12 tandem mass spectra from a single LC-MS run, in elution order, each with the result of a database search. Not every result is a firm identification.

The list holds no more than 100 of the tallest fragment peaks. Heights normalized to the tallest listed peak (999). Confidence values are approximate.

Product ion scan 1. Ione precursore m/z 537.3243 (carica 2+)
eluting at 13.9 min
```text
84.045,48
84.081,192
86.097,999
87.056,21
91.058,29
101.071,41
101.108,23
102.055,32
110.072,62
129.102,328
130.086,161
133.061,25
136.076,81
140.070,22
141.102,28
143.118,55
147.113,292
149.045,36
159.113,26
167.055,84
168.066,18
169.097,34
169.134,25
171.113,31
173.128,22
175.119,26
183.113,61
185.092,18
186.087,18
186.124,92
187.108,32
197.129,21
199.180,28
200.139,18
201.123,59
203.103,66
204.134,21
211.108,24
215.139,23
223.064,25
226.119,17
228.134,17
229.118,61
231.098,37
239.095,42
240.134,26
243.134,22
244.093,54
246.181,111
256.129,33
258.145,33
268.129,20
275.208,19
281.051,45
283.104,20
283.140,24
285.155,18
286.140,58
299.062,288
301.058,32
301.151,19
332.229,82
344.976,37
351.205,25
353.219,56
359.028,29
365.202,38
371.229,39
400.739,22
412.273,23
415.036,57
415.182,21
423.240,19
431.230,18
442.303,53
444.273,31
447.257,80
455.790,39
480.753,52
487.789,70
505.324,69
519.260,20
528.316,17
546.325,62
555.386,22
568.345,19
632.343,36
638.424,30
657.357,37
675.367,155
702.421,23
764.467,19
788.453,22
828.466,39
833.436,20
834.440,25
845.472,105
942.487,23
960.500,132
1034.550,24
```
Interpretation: VSK[Carbamidomethyl]M[Oxidation]LPVVK
P(correct): 90%
Calculated mass: 1072.6315 Da; Precursor mass error: +2.4 ppm; Species: Acetivibrio thermocellus
Peak annotations:
86.097,imm(L/I)
129.102,y1-H2O
147.113,y1
84.081,imm(K-NH3)
130.086,y1-NH3
246.181,y2
487.789,y8 2+
505.324,precursor-CH4SO 2+
442.303,y4
828.466,b7
455.790,y8-CH4SO 2+
365.202,b6 2+
632.343,b5
169.097,b2-H2O
187.108,b2
444.273,y7 2+
638.424,y6-CH4SO
159.113,a2
101.108,imm(K)
412.273,y7-CH4SO 2+
702.421,y6
555.386,y5
519.260,b4
764.467,b7-CH4SO
568.345,b5-CH4SO
528.316,precursor-H2O 2+

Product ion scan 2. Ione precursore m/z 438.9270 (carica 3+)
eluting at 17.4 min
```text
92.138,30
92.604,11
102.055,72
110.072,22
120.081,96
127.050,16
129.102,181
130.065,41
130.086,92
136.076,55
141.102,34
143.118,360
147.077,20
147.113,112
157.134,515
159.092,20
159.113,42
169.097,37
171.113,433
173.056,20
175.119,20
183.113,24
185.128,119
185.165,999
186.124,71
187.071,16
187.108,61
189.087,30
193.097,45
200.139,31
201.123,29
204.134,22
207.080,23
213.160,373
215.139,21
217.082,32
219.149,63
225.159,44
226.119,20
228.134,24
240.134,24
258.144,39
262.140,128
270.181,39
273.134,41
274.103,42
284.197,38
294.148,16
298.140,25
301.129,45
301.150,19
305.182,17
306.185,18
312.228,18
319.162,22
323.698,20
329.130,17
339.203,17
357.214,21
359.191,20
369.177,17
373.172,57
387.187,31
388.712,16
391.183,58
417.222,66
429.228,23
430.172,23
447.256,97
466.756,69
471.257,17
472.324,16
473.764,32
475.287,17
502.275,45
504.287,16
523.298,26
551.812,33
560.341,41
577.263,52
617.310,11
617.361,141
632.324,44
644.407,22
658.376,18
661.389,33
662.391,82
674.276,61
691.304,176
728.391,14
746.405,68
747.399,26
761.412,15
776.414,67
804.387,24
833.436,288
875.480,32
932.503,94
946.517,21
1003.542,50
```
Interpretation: VIVAVSEGIK[Carbamidomethyl]DK
P(correct): 60%
Close rivals: VIVAVSEGIKD[Carbamidomethyl]K (10%)
Peak annotations for the first candidate:
185.165,a2
213.160,b2
833.436,y7
129.102,y1-H2O
617.361,y5
262.140,y2
147.113,y1
447.256,y3
932.503,y8
130.086,y1-NH3
102.055,imm(E)
466.756,y8 2+
746.405,y6
417.222,y7 2+
373.172,int. VSEG
1003.542,y9
502.275,y9 2+
274.103,int. SEG
560.341,y4
270.181,int. VAV
258.144,int. AVS
284.197,int. IVA
551.812,y10 2+
387.187,int. AVSE
240.134,int. AVS-H2O
357.214,int. VAVS
312.228,b3
471.257,int. GIK[Carbamidomethyl]D
728.391,y6-H2O

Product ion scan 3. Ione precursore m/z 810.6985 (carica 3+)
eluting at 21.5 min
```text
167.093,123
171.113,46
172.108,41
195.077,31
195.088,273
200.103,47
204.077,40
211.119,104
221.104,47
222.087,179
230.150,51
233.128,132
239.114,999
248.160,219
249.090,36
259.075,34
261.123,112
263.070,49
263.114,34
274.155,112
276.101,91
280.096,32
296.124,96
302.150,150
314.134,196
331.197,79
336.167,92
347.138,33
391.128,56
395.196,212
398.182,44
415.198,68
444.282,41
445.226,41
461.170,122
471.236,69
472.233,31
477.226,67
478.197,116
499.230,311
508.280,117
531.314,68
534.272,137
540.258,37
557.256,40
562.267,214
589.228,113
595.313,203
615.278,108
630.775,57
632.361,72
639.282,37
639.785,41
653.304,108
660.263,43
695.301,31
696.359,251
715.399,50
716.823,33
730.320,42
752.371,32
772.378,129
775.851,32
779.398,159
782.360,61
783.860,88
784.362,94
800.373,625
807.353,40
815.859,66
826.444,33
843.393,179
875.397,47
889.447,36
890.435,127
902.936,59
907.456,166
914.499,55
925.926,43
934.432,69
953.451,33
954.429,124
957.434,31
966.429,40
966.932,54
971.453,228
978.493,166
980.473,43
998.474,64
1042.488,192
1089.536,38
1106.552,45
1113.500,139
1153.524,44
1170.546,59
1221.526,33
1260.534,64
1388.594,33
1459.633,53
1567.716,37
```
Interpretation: THPYPGFPTDM[Oxidation]QAQMTSLM[Dioxidation]TK
P(correct): 50%
Close rivals: THPYPGFPTDM[Oxidation]QAQM[Dioxidation]TSLMTK (40%)
Species: Acetivibrio thermocellus
Peak annotations for the first candidate:
239.114,b2
800.373,b7
499.230,b4
971.453,y8
248.160,y2
562.267,int. PYPGF
314.134,int. PTD
1042.488,y9
843.393,y7
302.150,int. PGF
1113.500,b10
233.128,int. PY-CO
772.378,a7
954.429,y8-NH3
461.170,int. PTDM[Oxidation]
589.228,int. PTDM[Oxidation]Q
261.123,int. PY
615.278,int. PGFPTD
653.304,b6
211.119,a2
296.124,int. PTD-H2O
784.362,y14-CH4SO 2+ iso1
336.167,b3
276.101,int. M[Oxidation]Q
783.860,y14-CH4SO 2+
471.236,a4
934.432,y17-CH4SO 2+
415.198,int. PYPG
477.226,y8-H2O 2+
815.859,y14 2+
998.474,b9
1260.534,b11
782.360,b7-H2O
1170.546,y10
630.775,b11 2+
391.128,int. DM[Oxidation]Q
966.932,y17 2+ iso1
1459.633,b13
230.150,y2-H2O
263.070,int. DM[Oxidation]
200.103,int. QA
221.104,b2-H2O
398.182,int. HPY
1153.524,y10-NH3
660.263,int. PTDM[Oxidation]QA
730.320,b13 2+
172.108,int. QA-CO
807.353,y14-NH3 2+
557.256,b10 2+
966.429,y17 2+
1388.594,b12
953.451,y8-H2O
347.138,int. M[Oxidation]QA
957.434,y17-H2O 2+

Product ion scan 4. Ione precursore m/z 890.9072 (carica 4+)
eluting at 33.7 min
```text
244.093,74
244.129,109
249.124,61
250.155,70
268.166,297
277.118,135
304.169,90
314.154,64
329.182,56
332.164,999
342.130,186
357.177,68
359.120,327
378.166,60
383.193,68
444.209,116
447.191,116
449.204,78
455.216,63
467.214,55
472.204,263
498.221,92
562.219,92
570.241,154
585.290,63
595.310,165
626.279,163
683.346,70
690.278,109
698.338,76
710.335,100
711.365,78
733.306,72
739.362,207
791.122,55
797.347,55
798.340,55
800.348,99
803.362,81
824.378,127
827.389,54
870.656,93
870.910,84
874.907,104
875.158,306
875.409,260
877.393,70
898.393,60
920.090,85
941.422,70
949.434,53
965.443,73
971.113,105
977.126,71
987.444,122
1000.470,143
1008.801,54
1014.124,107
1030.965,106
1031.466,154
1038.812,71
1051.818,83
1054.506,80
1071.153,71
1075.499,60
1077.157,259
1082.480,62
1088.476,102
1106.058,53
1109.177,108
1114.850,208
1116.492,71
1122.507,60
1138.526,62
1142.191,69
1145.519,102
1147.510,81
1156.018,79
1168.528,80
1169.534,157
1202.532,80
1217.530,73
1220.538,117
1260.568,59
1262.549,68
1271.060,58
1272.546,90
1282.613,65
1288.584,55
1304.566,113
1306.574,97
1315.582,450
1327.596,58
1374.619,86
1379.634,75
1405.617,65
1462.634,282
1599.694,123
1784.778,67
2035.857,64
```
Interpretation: M[Oxidation]AIDDAGIKPEDIDYINAHGTSTEYNDKFETA
P(correct): 99%
Calculated mass: 3559.5937 Da; Precursor mass error: +1.7 ppm; Species: Acetivibrio thermocellus
Peak annotations:
332.164,b3
1315.582,y23 2+
359.120,int. DDAG
875.158,precursor-CH4SO 4+ iso1
268.166,b3-CH4SO
1462.634,y13
875.409,precursor-CH4SO 4+ iso2
1077.157,y29 3+
1114.850,y30 3+
739.362,b8-CH4SO
342.130,int. PED
595.310,y5
626.279,b7-CH4SO
570.241,int. PEDID
1031.466,y18 2+ iso1
1000.470,y27 3+
277.118,int. FE
824.378,y7
1599.694,y14
987.444,y8
447.191,b4
1304.566,y11
244.129,int. DK
690.278,b7
1030.965,y18 2+
874.907,precursor-CH4SO 4+
1088.476,y19 2+
710.335,y6
800.348,y14 2+
1306.574,y23-H2O 2+
498.221,b5-CH4SO
562.219,b5
304.169,a3
920.090,y24 3+
803.362,b8
1202.532,y21 2+
449.204,y4-H2O
1379.634,y24 2+
244.093,int. DAG
1217.530,y10
733.306,int. PEDIDY
1116.492,y9
1038.812,y28 3+
877.393,y23 3+
383.193,b4-CH4SO
357.177,int. DAGI
1784.778,y16
1405.617,y12
314.154,b3-H2O
455.216,int. PEDI
1138.526,y31 3+
249.124,int. FE-CO
378.166,int. FET
467.214,y4
949.434,y17 2+

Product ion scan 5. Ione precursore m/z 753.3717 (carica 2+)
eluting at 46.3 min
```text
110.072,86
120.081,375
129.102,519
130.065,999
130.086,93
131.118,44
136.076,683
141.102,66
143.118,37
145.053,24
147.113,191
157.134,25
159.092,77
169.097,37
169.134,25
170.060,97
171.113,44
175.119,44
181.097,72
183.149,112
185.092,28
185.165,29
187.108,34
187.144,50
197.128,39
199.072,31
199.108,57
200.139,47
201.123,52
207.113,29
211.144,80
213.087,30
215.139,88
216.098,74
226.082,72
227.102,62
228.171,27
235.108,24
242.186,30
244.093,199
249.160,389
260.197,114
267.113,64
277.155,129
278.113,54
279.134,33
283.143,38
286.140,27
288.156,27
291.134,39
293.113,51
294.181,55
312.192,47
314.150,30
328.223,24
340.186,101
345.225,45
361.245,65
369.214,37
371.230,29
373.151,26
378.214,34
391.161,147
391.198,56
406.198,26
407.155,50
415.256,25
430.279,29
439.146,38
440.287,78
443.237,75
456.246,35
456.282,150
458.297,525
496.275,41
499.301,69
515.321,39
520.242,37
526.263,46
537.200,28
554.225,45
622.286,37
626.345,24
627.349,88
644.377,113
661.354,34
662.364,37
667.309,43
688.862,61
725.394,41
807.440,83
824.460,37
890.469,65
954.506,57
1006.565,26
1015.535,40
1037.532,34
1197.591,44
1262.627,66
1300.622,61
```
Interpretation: no confident match

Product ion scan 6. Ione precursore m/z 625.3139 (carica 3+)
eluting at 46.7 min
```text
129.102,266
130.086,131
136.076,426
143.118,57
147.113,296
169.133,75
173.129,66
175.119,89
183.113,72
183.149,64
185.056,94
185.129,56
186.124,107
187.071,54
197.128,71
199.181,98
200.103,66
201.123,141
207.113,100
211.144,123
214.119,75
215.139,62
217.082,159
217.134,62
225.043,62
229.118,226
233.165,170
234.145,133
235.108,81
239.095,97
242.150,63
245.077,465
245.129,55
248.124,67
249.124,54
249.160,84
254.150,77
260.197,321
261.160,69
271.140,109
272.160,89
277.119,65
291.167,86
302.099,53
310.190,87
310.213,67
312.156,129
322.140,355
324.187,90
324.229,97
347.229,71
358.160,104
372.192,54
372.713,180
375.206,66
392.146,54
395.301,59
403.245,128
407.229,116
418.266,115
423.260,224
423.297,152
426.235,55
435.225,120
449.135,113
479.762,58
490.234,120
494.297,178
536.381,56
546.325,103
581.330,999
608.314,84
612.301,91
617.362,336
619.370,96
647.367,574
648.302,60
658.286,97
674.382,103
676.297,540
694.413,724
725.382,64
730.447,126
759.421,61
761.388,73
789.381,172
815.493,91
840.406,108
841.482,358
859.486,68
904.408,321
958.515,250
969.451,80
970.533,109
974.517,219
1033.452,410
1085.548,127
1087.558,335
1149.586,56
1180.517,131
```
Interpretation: KVM[Oxidation]DGEIDEFISAYLK
P(correct): 99%
Calculated mass: 1872.9179 Da; Precursor mass error: +1.0 ppm; Species: Thermoclostridium stercorarium
Peak annotations:
581.330,y5
694.413,y6
676.297,b6
136.076,imm(Y)
1033.452,b9
841.482,y7
322.140,int. SAY
904.408,b8
260.197,y2
147.113,y1
129.102,y1-H2O
423.260,y3
494.297,y4
789.381,b7
130.086,y1-NH3
1180.517,b10
1085.548,y9
211.144,b2-NH3
435.225,int. ISAY
490.234,b4
449.135,int. M[Oxidation]DGE
970.533,y8
840.406,b8-CH4SO
358.160,int. EID
658.286,b6-H2O
612.301,b6-CH4SO
272.160,int. ISA
291.167,y5 2+
969.451,b9-CH4SO
254.150,int. ISA-H2O
761.388,a7
375.206,b3
725.382,b7-CH4SO
648.302,a6
426.235,b4-CH4SO
392.146,int. DEF
302.099,int. DGE

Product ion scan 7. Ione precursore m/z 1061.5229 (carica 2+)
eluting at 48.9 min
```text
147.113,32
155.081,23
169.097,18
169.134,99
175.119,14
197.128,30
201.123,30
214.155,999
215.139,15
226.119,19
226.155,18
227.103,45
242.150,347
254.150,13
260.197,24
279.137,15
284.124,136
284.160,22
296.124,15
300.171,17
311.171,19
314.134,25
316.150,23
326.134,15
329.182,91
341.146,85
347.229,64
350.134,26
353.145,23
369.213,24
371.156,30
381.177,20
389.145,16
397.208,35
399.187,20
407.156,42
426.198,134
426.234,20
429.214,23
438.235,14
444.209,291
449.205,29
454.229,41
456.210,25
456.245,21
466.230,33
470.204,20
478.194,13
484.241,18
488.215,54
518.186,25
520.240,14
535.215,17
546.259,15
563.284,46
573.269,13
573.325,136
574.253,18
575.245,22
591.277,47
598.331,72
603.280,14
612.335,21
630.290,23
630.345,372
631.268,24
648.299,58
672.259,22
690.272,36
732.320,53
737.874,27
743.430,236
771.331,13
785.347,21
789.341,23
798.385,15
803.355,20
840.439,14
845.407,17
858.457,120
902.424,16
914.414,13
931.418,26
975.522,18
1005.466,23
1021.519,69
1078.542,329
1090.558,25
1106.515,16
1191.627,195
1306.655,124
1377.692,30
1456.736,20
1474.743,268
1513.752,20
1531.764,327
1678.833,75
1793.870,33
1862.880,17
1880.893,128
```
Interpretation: unidentified

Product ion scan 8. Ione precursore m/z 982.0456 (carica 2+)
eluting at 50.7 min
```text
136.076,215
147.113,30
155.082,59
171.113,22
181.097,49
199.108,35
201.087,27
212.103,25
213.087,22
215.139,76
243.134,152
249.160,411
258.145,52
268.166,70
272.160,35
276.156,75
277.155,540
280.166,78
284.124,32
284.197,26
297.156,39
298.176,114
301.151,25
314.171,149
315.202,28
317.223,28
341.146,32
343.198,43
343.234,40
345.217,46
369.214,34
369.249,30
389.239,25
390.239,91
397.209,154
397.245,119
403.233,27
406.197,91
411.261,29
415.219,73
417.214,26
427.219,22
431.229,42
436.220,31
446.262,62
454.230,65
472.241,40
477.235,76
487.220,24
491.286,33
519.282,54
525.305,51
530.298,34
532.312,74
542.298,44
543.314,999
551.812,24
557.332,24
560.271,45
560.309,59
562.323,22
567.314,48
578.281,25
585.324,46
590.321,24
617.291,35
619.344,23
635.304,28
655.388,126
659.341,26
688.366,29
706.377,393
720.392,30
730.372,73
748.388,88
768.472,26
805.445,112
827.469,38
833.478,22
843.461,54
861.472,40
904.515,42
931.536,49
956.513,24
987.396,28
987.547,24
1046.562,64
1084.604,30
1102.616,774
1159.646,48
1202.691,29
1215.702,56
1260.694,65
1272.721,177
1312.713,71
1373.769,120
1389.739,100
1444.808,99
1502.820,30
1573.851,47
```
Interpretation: no confident match

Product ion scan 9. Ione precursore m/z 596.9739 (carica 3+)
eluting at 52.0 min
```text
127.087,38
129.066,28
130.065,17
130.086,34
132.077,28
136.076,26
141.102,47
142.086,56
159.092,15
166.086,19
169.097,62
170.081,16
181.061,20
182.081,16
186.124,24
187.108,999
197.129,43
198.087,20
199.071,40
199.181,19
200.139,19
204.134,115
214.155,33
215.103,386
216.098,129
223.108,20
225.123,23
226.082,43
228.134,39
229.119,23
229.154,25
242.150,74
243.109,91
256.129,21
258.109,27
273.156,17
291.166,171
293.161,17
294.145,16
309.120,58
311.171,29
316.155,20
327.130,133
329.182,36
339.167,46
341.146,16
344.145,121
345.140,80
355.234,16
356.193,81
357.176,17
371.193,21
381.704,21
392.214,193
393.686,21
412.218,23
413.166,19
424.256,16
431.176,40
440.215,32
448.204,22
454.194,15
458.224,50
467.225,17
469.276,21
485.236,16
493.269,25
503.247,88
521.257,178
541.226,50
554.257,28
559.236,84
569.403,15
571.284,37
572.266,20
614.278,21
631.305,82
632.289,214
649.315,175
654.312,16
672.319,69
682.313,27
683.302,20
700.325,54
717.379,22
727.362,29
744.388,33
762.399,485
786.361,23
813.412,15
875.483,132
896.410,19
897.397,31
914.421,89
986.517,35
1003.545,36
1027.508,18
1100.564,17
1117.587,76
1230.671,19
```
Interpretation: unidentified

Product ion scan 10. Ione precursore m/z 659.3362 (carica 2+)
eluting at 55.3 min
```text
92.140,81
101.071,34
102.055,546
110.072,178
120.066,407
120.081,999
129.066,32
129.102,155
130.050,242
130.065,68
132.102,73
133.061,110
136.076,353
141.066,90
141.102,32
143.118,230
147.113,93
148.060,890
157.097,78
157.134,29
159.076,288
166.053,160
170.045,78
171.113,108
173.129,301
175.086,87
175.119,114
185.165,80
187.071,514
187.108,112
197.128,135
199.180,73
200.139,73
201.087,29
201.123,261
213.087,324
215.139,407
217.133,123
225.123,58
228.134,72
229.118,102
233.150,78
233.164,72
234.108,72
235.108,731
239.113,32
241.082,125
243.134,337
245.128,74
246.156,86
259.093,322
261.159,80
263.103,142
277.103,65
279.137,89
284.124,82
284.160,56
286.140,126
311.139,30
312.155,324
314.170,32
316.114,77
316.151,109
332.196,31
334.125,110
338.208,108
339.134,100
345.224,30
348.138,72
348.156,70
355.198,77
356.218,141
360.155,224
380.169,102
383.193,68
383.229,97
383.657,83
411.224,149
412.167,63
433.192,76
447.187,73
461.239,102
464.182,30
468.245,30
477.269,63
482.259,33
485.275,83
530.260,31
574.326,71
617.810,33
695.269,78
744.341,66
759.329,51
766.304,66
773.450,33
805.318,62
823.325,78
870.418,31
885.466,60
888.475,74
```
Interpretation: EILFAPDVVGEE
P(correct): 99%
Calculated mass: 1316.6500 Da; Precursor mass error: +6.0 ppm; Species: Coprothermobacter proteolyticus
Peak annotations:
120.081,imm(F)
148.060,y1
102.055,a1
215.139,a2
243.134,b2
312.155,int. PDV
259.093,y2-H2O
130.050,y1-H2O
411.224,int. PDVV
356.218,b3
286.140,int. VGE
334.125,y3
338.208,b3-H2O
485.275,b4-H2O
284.124,int. APD
316.114,y3-H2O
433.192,y4
574.326,b5
383.193,int. APDV
744.341,y7
277.103,y2
885.466,b8
225.123,b2-H2O
314.170,int. DVV
332.196,int. LFA
468.245,int. PDVVG

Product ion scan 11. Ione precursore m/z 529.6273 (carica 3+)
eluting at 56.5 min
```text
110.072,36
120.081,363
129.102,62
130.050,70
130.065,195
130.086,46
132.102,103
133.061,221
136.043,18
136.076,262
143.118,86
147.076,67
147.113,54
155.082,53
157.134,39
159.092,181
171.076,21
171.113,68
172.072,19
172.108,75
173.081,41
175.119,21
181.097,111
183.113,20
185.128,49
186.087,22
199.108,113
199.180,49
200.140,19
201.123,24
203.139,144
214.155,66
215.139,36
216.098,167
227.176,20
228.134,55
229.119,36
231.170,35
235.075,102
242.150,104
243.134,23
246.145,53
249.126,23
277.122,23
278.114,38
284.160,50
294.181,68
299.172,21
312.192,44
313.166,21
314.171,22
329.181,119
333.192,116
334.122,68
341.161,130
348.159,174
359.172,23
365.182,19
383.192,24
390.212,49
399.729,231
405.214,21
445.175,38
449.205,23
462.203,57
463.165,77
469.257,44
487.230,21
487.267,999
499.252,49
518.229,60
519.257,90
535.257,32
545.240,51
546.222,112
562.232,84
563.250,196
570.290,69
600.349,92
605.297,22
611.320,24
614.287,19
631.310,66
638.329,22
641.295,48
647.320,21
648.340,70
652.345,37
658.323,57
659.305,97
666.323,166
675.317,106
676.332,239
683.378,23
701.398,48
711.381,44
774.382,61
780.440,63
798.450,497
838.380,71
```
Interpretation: TNLAM[Dioxidation]LIPTIPGWK
P(correct): 90%
Calculated mass: 1585.8538 Da; Precursor mass error: +3.9 ppm; Species: Acetivibrio thermocellus
Peak annotations:
487.267,y4
798.450,y7
676.332,b6
399.729,y7 2+
563.250,b5
159.092,imm(W)
348.159,int. LAM[Dioxidation]
216.098,b2
341.161,int. PGW
329.181,b3
333.192,y2
199.108,int. PT
546.222,b5-NH3
181.097,int. PT-H2O
235.075,int. AM[Dioxidation]
659.305,b6-NH3
600.349,y5
648.340,a6
171.113,int. PT-CO
294.181,int. IPT-H2O
780.440,y7-H2O
129.102,y1-H2O
658.323,b6-H2O
462.203,int. NLAM[Dioxidation]
228.134,int. NL
147.113,y1
155.082,int. PG
545.240,b5-H2O
185.128,int. LA
199.180,int. LI-CO
390.212,y3
701.398,y6
130.086,y1-NH3
312.192,int. IPT
469.257,y4-H2O
157.134,int. LA-CO
652.345,int. PTIPGW
215.139,int. TI
535.257,a5
383.192,b4-NH3
249.126,int. M[Dioxidation]L-CO
277.122,int. M[Dioxidation]L
299.172,int. NLA
227.176,int. LI
200.140,int. NL-CO

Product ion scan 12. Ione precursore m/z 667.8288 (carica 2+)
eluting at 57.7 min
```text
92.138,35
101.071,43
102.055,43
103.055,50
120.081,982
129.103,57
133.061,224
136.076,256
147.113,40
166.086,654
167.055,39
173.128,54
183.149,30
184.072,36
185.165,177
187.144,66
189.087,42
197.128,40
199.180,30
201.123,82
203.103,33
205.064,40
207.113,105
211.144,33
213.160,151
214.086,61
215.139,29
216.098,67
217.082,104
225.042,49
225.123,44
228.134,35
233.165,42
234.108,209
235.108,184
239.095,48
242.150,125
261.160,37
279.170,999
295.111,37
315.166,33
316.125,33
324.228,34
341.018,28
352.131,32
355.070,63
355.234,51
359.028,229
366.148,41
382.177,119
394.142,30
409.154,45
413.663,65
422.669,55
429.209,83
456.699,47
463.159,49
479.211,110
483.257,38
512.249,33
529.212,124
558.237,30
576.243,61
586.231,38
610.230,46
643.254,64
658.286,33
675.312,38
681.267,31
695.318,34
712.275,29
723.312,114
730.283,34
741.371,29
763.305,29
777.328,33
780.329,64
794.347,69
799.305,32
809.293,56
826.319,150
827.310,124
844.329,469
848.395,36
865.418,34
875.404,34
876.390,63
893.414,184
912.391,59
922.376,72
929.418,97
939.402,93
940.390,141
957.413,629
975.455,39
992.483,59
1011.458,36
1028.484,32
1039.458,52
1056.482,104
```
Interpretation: YAFM[Oxidation]GGSNLVIF
P(correct): 99%
Calculated mass: 1333.6377 Da; Precursor mass error: +4.0 ppm; Species: Acetivibrio thermocellus
Peak annotations:
279.170,y2
120.081,imm(F)
166.086,y1
957.413,b9
844.329,b8
136.076,imm(Y)
893.414,b9-CH4SO
235.108,b2
185.165,int. LV-CO
213.160,int. LV
826.319,b8-H2O
940.390,b9-NH3
529.212,b4
827.310,b8-NH3
382.177,b3
207.113,a2
1056.482,b10
929.418,a9
939.402,b9-H2O
643.254,b6
780.329,b8-CH4SO
992.483,b10-CH4SO
1039.458,b10-NH3
409.154,int. FM[Oxidation]GG
366.148,int. AFM[Oxidation]
205.064,int. M[Oxidation]G
586.231,b5
261.160,y2-H2O
295.111,int. FM[Oxidation]
228.134,int. NL
730.283,b7
315.166,int. SNL
316.125,int. GGSN
1028.484,a10
352.131,int. FM[Oxidation]G
558.237,a5
712.275,b7-H2O

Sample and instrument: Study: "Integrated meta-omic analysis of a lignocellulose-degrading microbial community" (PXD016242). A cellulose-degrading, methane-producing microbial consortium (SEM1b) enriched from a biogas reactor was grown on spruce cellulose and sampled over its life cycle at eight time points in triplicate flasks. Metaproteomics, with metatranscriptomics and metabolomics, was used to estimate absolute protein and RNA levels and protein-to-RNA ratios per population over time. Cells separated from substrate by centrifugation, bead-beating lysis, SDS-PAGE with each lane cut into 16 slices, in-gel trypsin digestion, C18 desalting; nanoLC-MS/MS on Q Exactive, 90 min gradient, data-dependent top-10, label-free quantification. Sample details: organism: SEM1b microbial consortium (Ruminiclostridium thermocellum, Coprothermobacter proteolyticus, Methanothermobacter thermautotrophicus and others); material: cells from culture; medium: spruce cellulose medium; time: 38 h. Enzyme used for proteolysis: trypsin. Precursors were fragmented using HCD; instrument: Q Exactive.